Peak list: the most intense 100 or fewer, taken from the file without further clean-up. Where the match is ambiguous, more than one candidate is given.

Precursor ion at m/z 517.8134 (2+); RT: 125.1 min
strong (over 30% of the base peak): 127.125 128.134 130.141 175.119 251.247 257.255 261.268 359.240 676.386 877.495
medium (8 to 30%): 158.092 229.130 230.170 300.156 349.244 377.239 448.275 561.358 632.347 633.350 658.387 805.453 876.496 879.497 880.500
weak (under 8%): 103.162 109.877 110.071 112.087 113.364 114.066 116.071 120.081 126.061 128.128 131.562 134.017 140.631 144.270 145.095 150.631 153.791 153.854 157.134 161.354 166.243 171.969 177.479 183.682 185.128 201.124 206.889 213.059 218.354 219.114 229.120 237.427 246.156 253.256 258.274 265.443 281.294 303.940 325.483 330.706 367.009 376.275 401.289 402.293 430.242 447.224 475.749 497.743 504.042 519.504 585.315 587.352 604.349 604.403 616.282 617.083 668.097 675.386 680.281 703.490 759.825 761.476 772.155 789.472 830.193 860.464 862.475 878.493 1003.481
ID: (tmt)-FAIDIAR
Est. probability: 99%
Also possible: -
Modified residues: a TMT 6/10/11-plex tag on the N-terminus | Formula: C45[13C]4H80N11[15N]O12 | Theoretical neutral mass: 1033.6123 Da | Mass error: -0.1 ppm | Intensity explained: 46% | Backbone bonds with an ion: 6 of 6 | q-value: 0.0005 | Organism: Mytilus galloprovincialis | Observed mass: 1033.612 Da
Peaks accounted for: 175.119 is y1, 246.156 is y2, 359.240 is y3, 587.352 is y5, 658.387 is y6, 377.239 is b1, 448.275 is b2, 561.358 is b3, 676.386 is b4, 789.472 is b5, 158.092 is y1-17, 229.130 is y2-17, 349.244 is a1, 761.476 is a5, 300.156 is int(AID), 112.087 is imm(R-17), 120.081 is imm(F), 230.170 is intact tag, 127.125 is reporter ion, 128.128 is reporter ion, 128.134 is reporter ion, 130.141 is reporter ion

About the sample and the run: Organism: Mytilus galloprovincialis. Sample details: run type: fraction series; material: gills; mixed conditions: control, solvent control (acetone) and TDCPP 10 µg/L at 7 and 28 days; extract: high pH reversed-phase peptide fraction; fraction: fraction 6. The peptides result from digestion with trypsin. The instrument in this experiment was LTQ Orbitrap Elite.